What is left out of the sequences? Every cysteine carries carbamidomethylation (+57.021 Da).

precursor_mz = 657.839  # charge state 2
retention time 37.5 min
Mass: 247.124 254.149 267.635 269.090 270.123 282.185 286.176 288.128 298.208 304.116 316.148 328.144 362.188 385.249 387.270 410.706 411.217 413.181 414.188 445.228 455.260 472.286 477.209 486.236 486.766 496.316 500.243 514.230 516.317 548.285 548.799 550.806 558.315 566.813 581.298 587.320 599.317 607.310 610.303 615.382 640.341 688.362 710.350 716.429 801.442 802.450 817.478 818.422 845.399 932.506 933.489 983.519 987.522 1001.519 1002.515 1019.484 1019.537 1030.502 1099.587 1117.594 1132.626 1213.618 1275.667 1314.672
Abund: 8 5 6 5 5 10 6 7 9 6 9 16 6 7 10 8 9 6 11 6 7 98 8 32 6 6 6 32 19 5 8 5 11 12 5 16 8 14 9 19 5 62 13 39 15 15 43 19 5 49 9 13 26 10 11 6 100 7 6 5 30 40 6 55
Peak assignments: 328.14 -> b3, 413.18 -> internal-PEW, 455.26 -> y4-NH3, 472.29 -> y4, 486.24 -> a4, 514.23 -> b4, 587.32 -> y5, 607.31 -> y10²⁺, 688.36 -> y6, 710.35 -> b6-H2O, 801.44 -> y7, 802.45 -> y7+i, 987.52 -> y8, 1213.62 -> y10, 1314.67 -> p
ID: TPEWLTDPSLR (prob. 99%)
Mods: none | Elemental formula: C59H91N15O19 | Theoretical neutral mass: 1313.6616 Da | Share of listed intensity explained: 42% | Bond coverage: 6 of 10 | Protein: MuttS related protein (CCNA_03855, A0A0H3CCN6) | Position in protein: 152-162 | Observed mass: 1313.663 Da | Order not shown by the fragments: P2-E3, P8-R11

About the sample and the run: The specimen is from Caulobacter vibrioides NA1000. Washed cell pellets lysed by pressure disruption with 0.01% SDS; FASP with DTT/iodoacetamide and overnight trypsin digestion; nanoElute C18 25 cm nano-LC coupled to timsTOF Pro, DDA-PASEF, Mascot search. Experimental condition: strain: NA1000; material: whole cells. Cleaved with trypsin. Tandem mass spectra were obtained on timsTOF Pro.